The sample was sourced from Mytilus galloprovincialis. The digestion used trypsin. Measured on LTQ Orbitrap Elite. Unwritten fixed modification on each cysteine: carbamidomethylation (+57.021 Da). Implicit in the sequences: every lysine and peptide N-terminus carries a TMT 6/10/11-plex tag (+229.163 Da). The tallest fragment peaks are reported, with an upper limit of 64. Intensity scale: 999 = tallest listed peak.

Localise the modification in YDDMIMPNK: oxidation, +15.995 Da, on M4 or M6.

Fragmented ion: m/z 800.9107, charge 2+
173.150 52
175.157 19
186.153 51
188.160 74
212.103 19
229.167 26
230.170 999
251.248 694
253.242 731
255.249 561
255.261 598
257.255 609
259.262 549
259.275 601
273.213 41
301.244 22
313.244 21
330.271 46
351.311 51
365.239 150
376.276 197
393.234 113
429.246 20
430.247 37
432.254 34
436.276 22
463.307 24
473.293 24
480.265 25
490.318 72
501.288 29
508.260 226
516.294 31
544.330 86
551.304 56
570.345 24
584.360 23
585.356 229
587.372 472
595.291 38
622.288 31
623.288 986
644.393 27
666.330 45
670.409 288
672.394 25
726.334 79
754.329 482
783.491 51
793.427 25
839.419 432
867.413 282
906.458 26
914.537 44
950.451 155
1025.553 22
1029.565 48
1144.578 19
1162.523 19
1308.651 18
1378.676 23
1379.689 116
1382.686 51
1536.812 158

The site is M6: YDDMIM[Oxidation]PNK. The ion evidence from b4 at 754.329 and b5 at 867.413 matches a modified M6 and not a modification on M4.

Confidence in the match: 99%
Fragment assignments:
* 230.17 = whole tag
* 365.24 = a1
* 376.28 = y1
* 393.23 = b1
* 473.29 = y2-NH3
* 480.27 = a2
* 490.32 = y2
* 508.26 = b2
* 570.35 = y3-NH3
* 587.37 = y3
* 595.29 = a3
* 623.29 = b3
* 670.41 = y4-CH4SO
* 726.33 = a4
* 754.33 = b4
* 783.49 = y5-CH4SO
* 839.42 = a5
* 867.41 = b5
* 914.54 = y6-CH4SO
* 950.45 = b6-CH4SO
* 1029.57 = y7-CH4SO